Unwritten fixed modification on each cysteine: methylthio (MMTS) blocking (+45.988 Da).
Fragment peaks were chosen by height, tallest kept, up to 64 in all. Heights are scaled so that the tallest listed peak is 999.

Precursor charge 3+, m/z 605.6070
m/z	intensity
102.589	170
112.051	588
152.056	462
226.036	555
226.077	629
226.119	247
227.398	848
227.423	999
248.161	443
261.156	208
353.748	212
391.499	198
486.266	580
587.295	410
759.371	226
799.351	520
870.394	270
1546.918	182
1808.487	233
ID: KAEEDPEAADSGEPQNK, 0.90
Elemental formula: C73H115N21O33
Precursor error: +1.4 ppm
Backbone bonds with an ion: 5 of 16
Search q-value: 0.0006
From protein: Telomeric repeat-binding factor 2-interacting protein 1 (TERF2IP, Q9NYB0)
Protein positions: 212-228
Protein's organism: Homo sapiens
Residues the ladder does not order: K1-E7, A9-D10, S11-E13, P14-Q15, N16-K17
Assigned peaks:
102.589	170	?
112.051	588	?
152.056	462	?
226.036	555	?
226.077	629	?
226.119	247	?
227.398	848	?
227.423	999	?
248.161	443	?
261.156	208	y2
353.748	212	?
391.499	198	?
486.266	580	y4
587.295	410	?
759.371	226	y7
799.351	520	b7
870.394	270	b8
1546.918	182	?
1808.487	233	?

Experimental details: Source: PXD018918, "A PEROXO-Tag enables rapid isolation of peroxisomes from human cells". Species: Homo sapiens. Sample details: strain: HEK293T; material: whole-cell lysate; extract: none (whole-cell digest); pool: Control-PEROXO and HA-PEROXO cells combined, high pH fractionated. Protease used: trypsin. MS/MS acquired on Q Exactive HF-X.